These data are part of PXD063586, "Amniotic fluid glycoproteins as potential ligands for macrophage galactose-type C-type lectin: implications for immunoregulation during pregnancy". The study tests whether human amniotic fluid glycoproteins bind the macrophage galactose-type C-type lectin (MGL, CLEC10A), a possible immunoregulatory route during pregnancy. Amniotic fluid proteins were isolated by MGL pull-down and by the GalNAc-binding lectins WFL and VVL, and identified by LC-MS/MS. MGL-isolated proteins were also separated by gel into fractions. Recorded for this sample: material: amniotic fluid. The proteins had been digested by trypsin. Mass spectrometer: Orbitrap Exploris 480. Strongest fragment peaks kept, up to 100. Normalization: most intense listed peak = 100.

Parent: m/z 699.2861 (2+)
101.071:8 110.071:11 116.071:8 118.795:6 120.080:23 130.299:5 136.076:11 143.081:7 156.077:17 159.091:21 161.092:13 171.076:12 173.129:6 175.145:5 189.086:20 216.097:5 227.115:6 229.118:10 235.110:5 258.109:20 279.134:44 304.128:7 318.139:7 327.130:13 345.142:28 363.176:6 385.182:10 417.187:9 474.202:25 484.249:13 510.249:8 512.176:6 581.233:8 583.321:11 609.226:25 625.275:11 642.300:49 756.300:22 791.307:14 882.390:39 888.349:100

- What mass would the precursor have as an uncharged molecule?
  First m/z − 1.00728, then × 2: 1396.558 Da.

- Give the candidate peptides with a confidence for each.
  1) STSSFPC(+45.99)PAGHFN	99%

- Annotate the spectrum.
  y8: 888.349
y6: 642.300
b4-H2O: 345.142
internal-PC(+45.99)PAGH: 609.226
immonium F: 120.080
b2: 189.086
b3-H2O: 258.109
a2: 161.092
b2-H2O: 171.076
immonium H: 110.071
y6-NH3: 625.275
y3: 417.187
internal-PAGHF: 510.249
internal-PAGH: 363.176
internal-SF: 235.110

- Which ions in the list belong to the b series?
  b2.

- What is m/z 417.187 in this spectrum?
  m/z 417.187 is y3: the last 3 residues (HFN), charge 1+.

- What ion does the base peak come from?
  The peak at m/z 888.349 is y8: the last 8 residues (PCPAGHFN), charge 1+.

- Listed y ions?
  y3, y6 and y8.